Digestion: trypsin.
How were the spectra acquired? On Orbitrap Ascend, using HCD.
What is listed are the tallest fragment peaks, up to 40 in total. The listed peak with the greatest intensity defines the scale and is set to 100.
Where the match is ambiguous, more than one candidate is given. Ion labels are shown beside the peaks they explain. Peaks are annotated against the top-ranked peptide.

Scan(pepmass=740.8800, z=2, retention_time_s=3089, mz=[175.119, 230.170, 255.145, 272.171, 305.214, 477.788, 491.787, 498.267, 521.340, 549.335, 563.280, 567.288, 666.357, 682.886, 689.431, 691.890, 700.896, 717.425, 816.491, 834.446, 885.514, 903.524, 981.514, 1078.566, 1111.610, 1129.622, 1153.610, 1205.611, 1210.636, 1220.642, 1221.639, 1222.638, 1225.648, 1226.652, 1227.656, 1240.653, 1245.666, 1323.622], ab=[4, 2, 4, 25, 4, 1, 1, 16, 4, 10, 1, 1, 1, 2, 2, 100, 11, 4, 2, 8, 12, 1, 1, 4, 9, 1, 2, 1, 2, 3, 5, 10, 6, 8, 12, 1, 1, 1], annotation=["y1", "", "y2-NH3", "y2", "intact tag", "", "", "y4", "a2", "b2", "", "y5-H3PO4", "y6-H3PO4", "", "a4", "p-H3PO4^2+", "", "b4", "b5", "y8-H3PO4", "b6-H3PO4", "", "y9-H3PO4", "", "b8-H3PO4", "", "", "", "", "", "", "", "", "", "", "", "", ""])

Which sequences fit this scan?
(tmtpro)-PFPAVS(ph)PEPR [99%]